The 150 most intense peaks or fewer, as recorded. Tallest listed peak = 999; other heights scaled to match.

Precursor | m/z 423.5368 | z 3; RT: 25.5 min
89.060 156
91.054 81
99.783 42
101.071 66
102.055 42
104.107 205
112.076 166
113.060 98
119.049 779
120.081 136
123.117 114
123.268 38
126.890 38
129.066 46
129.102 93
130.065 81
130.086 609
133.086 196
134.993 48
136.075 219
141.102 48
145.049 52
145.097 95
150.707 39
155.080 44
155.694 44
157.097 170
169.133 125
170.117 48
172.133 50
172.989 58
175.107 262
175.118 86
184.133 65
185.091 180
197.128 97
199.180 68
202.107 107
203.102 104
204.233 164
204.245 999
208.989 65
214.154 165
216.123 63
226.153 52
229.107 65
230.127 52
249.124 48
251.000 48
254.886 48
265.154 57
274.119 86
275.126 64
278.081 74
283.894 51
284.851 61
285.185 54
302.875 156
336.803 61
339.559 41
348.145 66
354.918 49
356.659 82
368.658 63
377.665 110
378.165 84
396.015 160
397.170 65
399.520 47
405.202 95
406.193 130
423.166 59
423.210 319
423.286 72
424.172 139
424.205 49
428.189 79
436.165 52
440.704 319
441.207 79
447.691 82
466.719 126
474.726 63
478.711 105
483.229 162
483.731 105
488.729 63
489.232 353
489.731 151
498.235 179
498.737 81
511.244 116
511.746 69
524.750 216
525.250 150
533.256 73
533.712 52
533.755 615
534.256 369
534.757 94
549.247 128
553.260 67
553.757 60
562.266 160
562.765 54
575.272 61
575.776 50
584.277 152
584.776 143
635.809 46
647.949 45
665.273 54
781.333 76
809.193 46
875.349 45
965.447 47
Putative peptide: TTTQ(+0.98)FC(+57.02)VSAPR
Assignment confidence: 0.80
Annotation: 120.081 (F immonium) | 175.107 (a(2)) | 175.118 (y(1)) | 185.091 (b(2)-H2O) | 203.102 (b(2)) | 265.154 (y(5)++) | 483.229 (y(8)++) | 483.731 (y(8)++ iso1) | 524.750 (y(9)-H2O++) | 525.250 (y(9)-H2O++ iso1) | 533.755 (y(9)++) | 534.256 (y(9)++ iso1) | 534.757 (y(9)++ iso2) | 575.272 (y(10)-H2O++) | 575.776 (y(10)-H2O++ iso1) | 584.277 (y(10)++) | 584.776 (y(10)++ iso1) | 965.447 (y(8))

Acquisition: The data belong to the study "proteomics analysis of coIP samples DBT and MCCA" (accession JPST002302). The sample was obtained from Mus musculus. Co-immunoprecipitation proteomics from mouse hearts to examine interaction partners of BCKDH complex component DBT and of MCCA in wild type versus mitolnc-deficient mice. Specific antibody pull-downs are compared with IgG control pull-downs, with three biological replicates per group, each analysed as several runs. Conditions of this sample: treatment: IgG control pull-down. The proteins underwent trypsin digestion. Instrument and fragmentation method: Q Exactive, HCD.